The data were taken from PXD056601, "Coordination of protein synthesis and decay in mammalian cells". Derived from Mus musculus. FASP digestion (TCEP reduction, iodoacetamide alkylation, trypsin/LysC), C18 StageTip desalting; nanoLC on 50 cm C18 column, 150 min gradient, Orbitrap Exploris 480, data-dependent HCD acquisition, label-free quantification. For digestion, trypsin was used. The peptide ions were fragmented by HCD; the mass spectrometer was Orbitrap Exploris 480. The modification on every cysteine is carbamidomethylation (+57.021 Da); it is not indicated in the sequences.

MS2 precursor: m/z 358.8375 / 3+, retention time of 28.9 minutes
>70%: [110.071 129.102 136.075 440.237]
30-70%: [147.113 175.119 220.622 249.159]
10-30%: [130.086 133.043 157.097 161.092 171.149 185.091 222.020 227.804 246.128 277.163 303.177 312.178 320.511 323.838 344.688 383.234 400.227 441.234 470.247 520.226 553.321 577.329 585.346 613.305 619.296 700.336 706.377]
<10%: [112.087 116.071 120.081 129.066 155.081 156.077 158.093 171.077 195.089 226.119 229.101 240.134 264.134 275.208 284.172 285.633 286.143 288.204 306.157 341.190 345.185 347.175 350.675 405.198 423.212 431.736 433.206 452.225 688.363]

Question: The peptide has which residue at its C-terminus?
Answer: Residue: lysine (K).

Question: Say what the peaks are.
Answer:
| m/z | ion |
|---|---|
| 147.113 | y1 +K |
| 284.172 | y2 +H |
| 341.190 | y3 +G |
| 613.305 | y6 +GSQ |
| 700.336 | y7 +S |
| 350.675 | y7++ |
| 129.102 | y1-H2O |
| 130.086 | y1-NH3 |
| 452.225 | y4-NH3 |
| 133.043 | a1 |
| 246.128 | a2 |
| 347.175 | a3 |
| 110.071 | Imm-H |

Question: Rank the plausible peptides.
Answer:
- CLTSGSQGHK (confident)

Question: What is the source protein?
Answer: E3 ubiquitin-protein ligase RNF213 (Rnf213, E9Q555), residues 1843 to 1852.